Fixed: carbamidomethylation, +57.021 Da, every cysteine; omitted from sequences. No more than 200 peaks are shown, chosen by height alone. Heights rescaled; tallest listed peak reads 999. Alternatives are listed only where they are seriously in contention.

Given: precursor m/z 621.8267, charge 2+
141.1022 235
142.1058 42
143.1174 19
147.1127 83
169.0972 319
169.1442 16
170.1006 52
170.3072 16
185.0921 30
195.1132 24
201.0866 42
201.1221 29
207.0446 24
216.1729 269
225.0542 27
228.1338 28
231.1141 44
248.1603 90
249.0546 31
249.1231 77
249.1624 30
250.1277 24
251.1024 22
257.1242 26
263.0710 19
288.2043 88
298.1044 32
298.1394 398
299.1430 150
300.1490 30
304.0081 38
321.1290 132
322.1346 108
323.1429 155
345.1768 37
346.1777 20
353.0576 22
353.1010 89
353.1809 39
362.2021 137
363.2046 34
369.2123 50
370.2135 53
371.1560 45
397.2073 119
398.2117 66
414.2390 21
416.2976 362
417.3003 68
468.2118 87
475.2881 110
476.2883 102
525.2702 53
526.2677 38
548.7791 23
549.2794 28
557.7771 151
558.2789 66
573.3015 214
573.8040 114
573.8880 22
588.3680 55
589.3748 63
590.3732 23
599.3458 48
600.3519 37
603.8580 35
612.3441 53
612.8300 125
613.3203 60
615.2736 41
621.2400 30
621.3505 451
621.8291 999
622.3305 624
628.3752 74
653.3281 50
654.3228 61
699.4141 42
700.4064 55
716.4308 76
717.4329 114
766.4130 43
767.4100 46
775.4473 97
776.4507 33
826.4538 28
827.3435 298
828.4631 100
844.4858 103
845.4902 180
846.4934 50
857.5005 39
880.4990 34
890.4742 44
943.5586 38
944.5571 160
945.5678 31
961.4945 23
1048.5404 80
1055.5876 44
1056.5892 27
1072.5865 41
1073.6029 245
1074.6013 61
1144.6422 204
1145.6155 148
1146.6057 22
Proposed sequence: PPSADFPDLRK (99%)
Formula: C56H87N15O17
Calculated mass: 1241.6404 Da
Bond coverage: 8 of 10
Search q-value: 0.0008
Measured neutral mass: 1241.639 Da
Specificity: one end was not made by the enzyme
Order not shown by the fragments: P7-D8, L9-R10
Fragment matches: [(147.1127, "y1"), (195.1132, "b2"), (353.1809, "b4"), (371.1560, "int(PSAD)"), (416.2976, "y3"), (417.3003, "y3 isotope"), (468.2118, "b5"), (548.7791, "b10++"), (549.2794, "b10++ isotope"), (573.3015, "y10++"), (573.8040, "y10++ isotope"), (612.8300, "p-H2O++"), (613.3203, "p-NH3++"), (615.2736, "b6"), (621.8291, "p++"), (622.3305, "p++ isotope"), (628.3752, "y5"), (775.4473, "y6"), (776.4507, "y6 isotope"), (827.3435, "b8"), (890.4742, "y7"), (961.4945, "y8"), (1048.5404, "y9")]

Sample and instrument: Sample organism: Danio rerio. The sample: material: photoreceptor outer segments (retina); genotype: wild type sibling; time: adult, 5 months; extract: sucrose gradient enriched outer segments. Proteolysis was carried out with trypsin. The instrument was Q Exactive HF, and the fragmentation method was HCD.